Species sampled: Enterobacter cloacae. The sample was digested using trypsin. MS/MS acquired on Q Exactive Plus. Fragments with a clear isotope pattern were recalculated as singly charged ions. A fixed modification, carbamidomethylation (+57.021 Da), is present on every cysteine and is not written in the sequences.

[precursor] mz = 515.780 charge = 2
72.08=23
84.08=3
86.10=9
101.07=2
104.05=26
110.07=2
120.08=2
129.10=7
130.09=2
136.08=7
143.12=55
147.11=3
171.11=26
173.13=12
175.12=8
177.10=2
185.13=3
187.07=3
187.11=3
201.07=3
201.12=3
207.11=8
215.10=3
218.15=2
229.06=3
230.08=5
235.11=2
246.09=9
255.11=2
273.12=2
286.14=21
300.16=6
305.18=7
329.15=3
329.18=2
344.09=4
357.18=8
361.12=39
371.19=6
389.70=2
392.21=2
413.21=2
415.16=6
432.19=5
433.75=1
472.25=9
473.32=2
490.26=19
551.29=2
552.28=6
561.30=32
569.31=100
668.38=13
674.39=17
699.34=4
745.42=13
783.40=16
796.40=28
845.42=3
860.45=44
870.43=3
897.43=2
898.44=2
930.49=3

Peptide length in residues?
Number of residues: 11.

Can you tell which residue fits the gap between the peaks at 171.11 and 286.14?
A residue mass of 115.03, that of aspartate (D), matches the observed gap of 115.03.

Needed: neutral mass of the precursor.
Multiplying (m/z − 1.00728) by 2 gives a neutral mass of 1029.545 Da.

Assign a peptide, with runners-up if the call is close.
AVDALAGQSAK (99%)

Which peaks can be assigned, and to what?
y1 147.11 | y2 218.15 | y3 305.18 | y5 490.26 | y6 561.30 | y7 674.39 | y8 745.42 | y9 860.45 | b2 171.11 | b3 286.14 | b4 357.18 | y1-H2O 129.10 | y1-NH3 130.09 | y2-NH3 201.12 | y5-H2O 472.25 | y7-NH3²⁺ 329.18 | a2 143.12 | int(AL) 185.13 | int(DA) 187.07 | int(VD-CO) 187.11 | int(VD) 215.10 | int(GQS-H2O) 255.11 | int(GQS) 273.12 | int(DAL) 300.16 | int(DALA) 371.19 | immonium V 72.08 | immonium K-NH3 84.08 | immonium L/I 86.10 | immonium Q 101.07

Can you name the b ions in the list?
b2, b3 and b4.

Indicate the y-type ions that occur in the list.
y1, y2, y3, y5, y6, y7, y8 and y9.